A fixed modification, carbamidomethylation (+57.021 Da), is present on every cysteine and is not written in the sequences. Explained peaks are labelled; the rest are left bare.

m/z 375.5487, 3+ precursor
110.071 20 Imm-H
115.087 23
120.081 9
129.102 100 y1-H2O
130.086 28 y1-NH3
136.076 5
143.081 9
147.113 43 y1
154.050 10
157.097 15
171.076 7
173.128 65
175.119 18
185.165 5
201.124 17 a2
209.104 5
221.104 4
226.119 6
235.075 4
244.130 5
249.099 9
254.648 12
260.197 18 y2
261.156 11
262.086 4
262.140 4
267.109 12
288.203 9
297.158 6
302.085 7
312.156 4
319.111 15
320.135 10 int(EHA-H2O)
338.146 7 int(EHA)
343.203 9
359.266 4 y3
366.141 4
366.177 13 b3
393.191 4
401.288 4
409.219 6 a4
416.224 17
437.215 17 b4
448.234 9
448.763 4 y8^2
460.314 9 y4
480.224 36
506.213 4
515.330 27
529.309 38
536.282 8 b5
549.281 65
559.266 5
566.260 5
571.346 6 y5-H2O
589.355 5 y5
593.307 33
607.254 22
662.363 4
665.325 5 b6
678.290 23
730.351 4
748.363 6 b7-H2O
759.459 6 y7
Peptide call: VEHAVETVIK
Conf.: high, 99%
Elemental formula: C50H85N13O16
Mass error: +0.5 ppm
Matched intensity: 36%
Cleavages seen: 8 of 9
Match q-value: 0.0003
Protein's organism: Dehalobacter restrictus
Observed mass: 1123.624 Da

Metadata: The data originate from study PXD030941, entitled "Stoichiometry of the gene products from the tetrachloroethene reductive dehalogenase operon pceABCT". The biological source of the sample is Dehalobacter restrictus. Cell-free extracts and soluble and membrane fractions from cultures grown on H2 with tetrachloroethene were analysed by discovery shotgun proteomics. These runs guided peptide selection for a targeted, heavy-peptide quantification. The sample was digested using trypsin. Acquired on Orbitrap Exploris 480 with HCD.